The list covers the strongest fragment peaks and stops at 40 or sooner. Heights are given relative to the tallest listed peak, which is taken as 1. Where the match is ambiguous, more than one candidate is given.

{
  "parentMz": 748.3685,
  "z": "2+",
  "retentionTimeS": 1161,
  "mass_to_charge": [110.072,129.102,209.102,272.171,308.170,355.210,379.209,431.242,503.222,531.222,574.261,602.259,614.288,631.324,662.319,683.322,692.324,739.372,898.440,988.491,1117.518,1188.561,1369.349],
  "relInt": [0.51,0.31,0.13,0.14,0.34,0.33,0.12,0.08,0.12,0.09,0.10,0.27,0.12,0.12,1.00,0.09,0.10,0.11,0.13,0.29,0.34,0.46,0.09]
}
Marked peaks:
- 110.072: imm(H)
- 209.102: internal HA
- 272.171: y2
- 308.170: b3
- 379.209: b4
- 614.288: y5-17
- 631.324: y5
- 683.322: y12-17^2+
- 739.372: precursor-18^2+
- 988.491: y8
- 1117.518: y9
- 1188.561: y10
Match: LGHAENKDEMVPR 90%
PTMs: none | Elemental formula: C62H102N20O21S | Precursor mass error: -1.6 ppm | Share of listed intensity explained: 52% | Cleavages seen: 5 of 12 | From protein: RCC1-like domain-containing protein (DPMN_157672, A0A9D4EIG8) | Species: Dreissena polymorpha

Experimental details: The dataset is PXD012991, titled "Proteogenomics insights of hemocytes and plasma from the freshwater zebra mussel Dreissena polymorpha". The sample derives from Dreissena polymorpha. The sample was digested using trypsin. Measurements were performed with Q Exactive as the instrument.